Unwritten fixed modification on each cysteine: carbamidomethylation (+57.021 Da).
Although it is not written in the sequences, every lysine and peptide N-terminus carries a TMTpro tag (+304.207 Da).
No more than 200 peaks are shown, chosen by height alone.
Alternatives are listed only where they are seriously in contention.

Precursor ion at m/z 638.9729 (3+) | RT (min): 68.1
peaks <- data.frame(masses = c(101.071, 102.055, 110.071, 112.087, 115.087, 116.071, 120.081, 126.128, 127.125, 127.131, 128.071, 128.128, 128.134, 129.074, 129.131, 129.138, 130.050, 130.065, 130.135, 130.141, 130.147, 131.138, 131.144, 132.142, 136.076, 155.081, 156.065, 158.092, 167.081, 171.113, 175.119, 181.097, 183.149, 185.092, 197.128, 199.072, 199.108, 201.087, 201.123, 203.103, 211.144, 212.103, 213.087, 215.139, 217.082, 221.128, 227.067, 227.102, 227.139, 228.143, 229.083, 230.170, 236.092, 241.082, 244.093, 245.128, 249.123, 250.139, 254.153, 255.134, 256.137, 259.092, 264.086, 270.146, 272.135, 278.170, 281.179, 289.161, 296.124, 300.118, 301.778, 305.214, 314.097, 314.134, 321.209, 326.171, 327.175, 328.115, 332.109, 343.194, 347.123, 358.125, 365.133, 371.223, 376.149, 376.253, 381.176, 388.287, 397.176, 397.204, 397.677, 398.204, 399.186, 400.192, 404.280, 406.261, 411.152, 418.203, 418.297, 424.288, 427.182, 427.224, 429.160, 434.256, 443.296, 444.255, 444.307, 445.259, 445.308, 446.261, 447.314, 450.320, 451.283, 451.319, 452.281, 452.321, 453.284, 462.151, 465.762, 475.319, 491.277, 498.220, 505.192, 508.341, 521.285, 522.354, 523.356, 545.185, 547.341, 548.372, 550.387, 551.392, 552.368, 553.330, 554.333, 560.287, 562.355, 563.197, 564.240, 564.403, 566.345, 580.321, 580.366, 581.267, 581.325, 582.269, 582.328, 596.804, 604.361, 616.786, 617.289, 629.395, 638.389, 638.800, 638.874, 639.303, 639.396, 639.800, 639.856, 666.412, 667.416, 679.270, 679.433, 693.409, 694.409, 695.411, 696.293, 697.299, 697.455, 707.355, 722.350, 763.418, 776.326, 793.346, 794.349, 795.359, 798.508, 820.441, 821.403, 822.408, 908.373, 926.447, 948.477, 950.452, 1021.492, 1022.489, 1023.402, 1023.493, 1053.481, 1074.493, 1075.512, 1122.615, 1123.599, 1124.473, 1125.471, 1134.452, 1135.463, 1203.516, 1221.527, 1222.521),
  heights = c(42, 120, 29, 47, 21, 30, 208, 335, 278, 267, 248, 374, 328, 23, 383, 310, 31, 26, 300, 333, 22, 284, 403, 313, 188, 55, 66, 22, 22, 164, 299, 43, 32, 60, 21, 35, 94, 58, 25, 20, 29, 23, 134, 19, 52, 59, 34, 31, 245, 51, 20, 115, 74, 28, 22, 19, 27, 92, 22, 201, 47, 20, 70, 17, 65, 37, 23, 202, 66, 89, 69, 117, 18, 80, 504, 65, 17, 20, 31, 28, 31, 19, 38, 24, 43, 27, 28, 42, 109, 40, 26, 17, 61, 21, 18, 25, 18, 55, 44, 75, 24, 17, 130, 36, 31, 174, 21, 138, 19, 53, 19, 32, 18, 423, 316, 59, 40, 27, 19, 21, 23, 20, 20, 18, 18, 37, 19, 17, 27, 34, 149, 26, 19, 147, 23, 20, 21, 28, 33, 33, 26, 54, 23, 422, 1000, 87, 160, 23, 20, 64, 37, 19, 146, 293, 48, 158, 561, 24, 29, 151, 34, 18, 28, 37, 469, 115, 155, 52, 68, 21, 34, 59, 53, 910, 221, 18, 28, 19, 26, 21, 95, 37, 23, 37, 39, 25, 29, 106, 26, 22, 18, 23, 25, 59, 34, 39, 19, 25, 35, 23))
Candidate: FELPTDDPDYENR
Probability correct: 99%
Share of listed intensity explained: 60%; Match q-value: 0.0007; Neutral mass: 1913.897 Da; Residues whose order the peaks leave open: P4-T5
Peak annotations: immonium E 102.055, immonium R-NH3 112.087, immonium F 120.081, reporter 126.128, reporter 127.125, reporter 127.131, reporter 128.128, reporter 128.134, reporter 129.131, reporter 129.138, reporter 130.135, reporter 130.141, reporter 130.147, reporter 131.138, reporter 131.144, reporter 132.142, immonium Y 136.076, y1-NH3 158.092, PT-CO internal 171.113, y1 175.119, PT-H2O internal 181.097, LP-CO internal 183.149, DP-CO internal 185.092, TD-H2O internal 199.072, PT internal 199.108, LP internal 211.144, DP internal 213.087, TD internal 217.082, EN internal 244.093, y2-NH3 272.135, y2 289.161, PTD-H2O internal 296.124, intact tag 305.214, TDD-H2O internal 314.097, PTD internal 314.134, DDP internal 328.115, TDD internal 332.109, PDY internal 376.149, y6 2+ 397.176, y6 2+ isotope 397.677, y3-H2O 400.192, y3 418.203, a1 424.288, PTDD internal 429.160, b1 452.281, b1 isotope 453.284, PDYE internal 505.192, a2 553.330, a2 isotope 554.333, y4-NH3 564.240, y4 581.267, b2 581.325, y4 isotope 582.269, b2 isotope 582.328, a3 666.412, a3 isotope 667.416, y5-NH3 679.270, b3 694.409, b3 isotope 695.411, y5 696.293, y5 isotope 697.299, y6-NH3 776.326, y6 793.346, y6 isotope 794.349, y6 2nd isotope 795.359, y7 908.373, y8 1023.402

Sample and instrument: Organism: Arabidopsis thaliana. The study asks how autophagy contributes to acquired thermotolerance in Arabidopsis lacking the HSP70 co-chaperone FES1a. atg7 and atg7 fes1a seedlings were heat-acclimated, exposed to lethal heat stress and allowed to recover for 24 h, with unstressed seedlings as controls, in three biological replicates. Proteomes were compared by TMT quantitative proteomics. Digestion was done with trypsin. Mass spectrometer: Q Exactive HF. Fragmentation method: HCD.